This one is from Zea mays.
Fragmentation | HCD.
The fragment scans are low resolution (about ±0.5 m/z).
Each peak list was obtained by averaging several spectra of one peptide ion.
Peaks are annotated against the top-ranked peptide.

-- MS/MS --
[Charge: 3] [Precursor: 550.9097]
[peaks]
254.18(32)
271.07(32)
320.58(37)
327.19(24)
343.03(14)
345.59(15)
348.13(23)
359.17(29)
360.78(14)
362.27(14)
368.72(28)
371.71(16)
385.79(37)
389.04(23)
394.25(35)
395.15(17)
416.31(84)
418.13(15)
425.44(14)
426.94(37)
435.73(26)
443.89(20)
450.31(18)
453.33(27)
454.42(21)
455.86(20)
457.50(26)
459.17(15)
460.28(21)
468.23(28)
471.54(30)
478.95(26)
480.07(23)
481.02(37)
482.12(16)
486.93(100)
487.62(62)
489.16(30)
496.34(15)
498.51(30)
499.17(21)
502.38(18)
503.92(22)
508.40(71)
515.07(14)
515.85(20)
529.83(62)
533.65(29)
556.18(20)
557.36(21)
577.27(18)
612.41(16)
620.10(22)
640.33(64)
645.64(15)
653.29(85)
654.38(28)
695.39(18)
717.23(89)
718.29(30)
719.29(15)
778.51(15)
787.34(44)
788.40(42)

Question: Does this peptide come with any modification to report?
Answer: Yes, as follows: oxidation on M8, oxidation on M9 and oxidation on M12.

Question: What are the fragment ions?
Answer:
271.07 → b2
320.58 → b7++
394.25 → b8++
416.31 → y4
620.10 → y6
640.33 → b7
695.39 → b14++
717.23 → y7
718.29 → y7 M+1
787.34 → b8

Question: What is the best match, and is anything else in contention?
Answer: {"NRPGTGGM[+15.9949]M[+15.9949]PGM[+15.9949]PGSR": 0.99}

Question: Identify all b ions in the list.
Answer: b2, b7, b8 and b14.

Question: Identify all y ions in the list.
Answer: y4, y6 and y7.